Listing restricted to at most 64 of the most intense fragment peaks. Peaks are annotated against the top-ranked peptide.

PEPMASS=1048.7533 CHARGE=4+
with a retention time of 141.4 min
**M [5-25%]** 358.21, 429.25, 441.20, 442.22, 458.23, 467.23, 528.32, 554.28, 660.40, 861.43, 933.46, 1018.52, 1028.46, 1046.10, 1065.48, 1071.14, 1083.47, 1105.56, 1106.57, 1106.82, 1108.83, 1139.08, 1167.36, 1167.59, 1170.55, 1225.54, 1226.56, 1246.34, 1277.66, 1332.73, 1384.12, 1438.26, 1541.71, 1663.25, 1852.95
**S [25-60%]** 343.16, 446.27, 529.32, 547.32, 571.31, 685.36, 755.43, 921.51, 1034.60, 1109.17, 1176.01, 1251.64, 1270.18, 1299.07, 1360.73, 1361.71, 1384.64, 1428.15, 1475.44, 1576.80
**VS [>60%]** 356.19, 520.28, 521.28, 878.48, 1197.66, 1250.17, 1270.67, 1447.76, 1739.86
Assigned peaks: 1176.01 is y19++ | 1299.07 is y21++ | 571.31 is b5 | 755.43 is b7 | 1071.14 is y27+++ | 1108.83 is y28+++ | 1225.54 is y20++ | 1384.12 is y23++ | 1541.71 is y26++ | 467.23 is y7++ | 933.46 is y7 | 458.23 is b4
Likeliest peptide: [Carbamidomethyl]-AISELIAILENNSGIFVGEHVMEENETFDMKENQQR
How sure: speculative
Competing matches: AISE[Carbamidomethyl]LIAILENNSGIFVGEHVMEENETFDMKENQQR [speculative]
These differ only in where the modification sits.

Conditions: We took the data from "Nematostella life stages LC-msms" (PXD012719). The biological material was derived from Nematostella vectensis. Protease: trypsin. Spectra were recorded on Q Exactive using HCD fragmentation.